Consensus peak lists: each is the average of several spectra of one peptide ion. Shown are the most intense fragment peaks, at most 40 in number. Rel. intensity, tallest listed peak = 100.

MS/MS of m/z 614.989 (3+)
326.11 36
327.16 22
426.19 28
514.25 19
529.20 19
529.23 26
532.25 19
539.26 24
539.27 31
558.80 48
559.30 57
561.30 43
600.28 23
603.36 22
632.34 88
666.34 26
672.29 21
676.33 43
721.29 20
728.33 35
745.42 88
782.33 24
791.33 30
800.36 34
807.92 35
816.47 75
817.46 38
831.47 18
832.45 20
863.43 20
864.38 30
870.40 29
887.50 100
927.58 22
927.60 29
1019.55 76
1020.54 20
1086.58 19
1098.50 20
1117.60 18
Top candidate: VEPLASC(+57.02)AQAALAWSLR
Conf.: highly likely
Chemical formula: C81H131N23O24S | Residues the ladder does not order: V1-E2, P3-C7, A8-Q9, W14-R17
Peak labels:
326.11 36 unknown
327.16 22 unknown
426.19 28 unknown
514.25 19 unknown
529.20 19 unknown
529.23 26 internal PLASC(+57.02)
532.25 19 unknown
539.26 24 unknown
539.27 31 unknown
558.80 48 unknown
559.30 57 unknown
561.30 43 y4
600.28 23 internal PLASC(+57.02)A
603.36 22 unknown
632.34 88 y5
666.34 26 unknown
672.29 21 unknown
676.33 43 unknown
721.29 20 unknown
728.33 35 unknown
745.42 88 y6
782.33 24 unknown
791.33 30 unknown
800.36 34 unknown
807.92 35 y15++
816.47 75 y7
817.46 38 unknown
831.47 18 unknown
832.45 20 unknown
863.43 20 y16-H2O++
864.38 30 unknown
870.40 29 unknown
887.50 100 y8
927.58 22 unknown
927.60 29 unknown
1019.55 76 unknown
1020.54 20 unknown
1086.58 19 y10
1098.50 20 b11
1117.60 18 unknown

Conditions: The sample was prepared from Zea mays. Tandem mass spectra were obtained by CID.